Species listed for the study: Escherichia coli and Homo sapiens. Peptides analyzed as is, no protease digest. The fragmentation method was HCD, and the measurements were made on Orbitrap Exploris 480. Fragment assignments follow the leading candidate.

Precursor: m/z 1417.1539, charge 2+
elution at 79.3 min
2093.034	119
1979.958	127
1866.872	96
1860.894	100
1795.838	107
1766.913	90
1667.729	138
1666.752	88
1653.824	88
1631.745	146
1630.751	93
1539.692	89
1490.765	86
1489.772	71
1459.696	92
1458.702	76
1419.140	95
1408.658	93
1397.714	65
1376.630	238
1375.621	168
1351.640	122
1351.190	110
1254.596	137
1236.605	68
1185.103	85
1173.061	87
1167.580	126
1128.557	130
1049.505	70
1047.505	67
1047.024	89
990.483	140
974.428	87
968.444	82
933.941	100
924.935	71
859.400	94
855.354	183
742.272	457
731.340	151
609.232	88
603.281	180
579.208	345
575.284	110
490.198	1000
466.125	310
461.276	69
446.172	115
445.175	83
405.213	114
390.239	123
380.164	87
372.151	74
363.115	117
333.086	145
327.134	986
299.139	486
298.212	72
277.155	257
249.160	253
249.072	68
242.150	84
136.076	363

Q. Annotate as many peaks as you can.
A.
* 136.076 = immonium Y
* 242.150 = internal-IQ
* 249.072 = y(2)
* 249.160 = internal-YI-28
* 277.155 = internal-YI
* 298.212 = internal-ALL
* 299.139 = a(2)
* 327.134 = b(2)
* 333.086 = internal-CGGD
* 363.115 = y(4)
* 372.151 = internal-QQD
* 380.164 = internal-YLC
* 390.239 = internal-LLY
* 405.213 = internal-YIQ
* 461.276 = internal-ALLY
* 466.125 = y(5)
* 490.198 = b(3)
* 575.284 = a(4)
* 579.208 = y(6)
* 603.281 = b(4)
* 731.340 = b(5)
* 742.272 = y(7)
* 855.354 = y(8)
* 859.400 = b(6)
* 924.935 = b(15)-17^2
* 968.444 = y(9)
* 974.428 = b(7)
* 1167.580 = y(11)
* 1375.621 = b(11)
* 1376.630 = b(11) isotope
* 1458.702 = y(13)
* 1459.696 = y(13) isotope
* 1630.751 = y(15)
* 1631.745 = y(15) isotope
* 1666.752 = b(13)

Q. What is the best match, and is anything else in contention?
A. YYYIQQDTKGDYQKALLYLCGGDD
Certainty: 99%

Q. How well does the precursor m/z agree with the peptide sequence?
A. Using the theoretical m/z of 1417.1549, one obtains an error of -0.7 ppm.

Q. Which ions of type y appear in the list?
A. y2, y4, y5, y6, y7, y8, y9, y11, y13 and y15.